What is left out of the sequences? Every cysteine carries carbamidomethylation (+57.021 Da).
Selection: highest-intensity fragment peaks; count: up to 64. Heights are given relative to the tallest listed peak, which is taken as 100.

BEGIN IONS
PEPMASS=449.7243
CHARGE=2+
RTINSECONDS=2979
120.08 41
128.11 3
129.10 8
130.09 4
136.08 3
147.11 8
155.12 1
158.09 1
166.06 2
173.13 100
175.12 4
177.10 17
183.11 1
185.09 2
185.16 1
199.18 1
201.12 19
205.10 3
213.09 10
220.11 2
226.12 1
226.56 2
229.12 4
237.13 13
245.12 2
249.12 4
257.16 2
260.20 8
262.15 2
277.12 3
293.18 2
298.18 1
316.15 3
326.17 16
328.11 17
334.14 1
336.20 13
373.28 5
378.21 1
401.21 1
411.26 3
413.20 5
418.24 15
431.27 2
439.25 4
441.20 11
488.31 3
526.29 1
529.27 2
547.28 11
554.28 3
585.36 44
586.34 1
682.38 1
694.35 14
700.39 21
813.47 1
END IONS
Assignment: GFFEGVSR, probability 99%
Calculated monoisotopic mass: 897.4345 Da
Precursor error: -0.5 ppm
Intensity explained: 24%
Bond coverage: 5 of 7
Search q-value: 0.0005
Source protein: tRNA dimethylallyltransferase (miaA, H9UBJ9)
Protein's organism: Fervidobacterium pennivorans
Precursor neutral mass: 897.434 Da
Residues whose order the peaks leave open: G1-F2, G5-V6
Annotated peaks: 120.08 is F immonium; 158.09 is y1-NH3; 175.12 is y1; 177.10 is a2; 205.10 is b2; 245.12 is y2-NH3; 262.15 is y2; 334.14 is internal FEG; 401.21 is y4-NH3; 418.24 is y4; 529.27 is y5-H2O; 547.28 is y5; 694.35 is y6

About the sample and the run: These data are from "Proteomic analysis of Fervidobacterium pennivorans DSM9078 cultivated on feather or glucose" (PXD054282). The sample was taken from Fervidobacterium pennivorans DSM 9078. The digest was prepared with trypsin. The instrument was Orbitrap Exploris 480.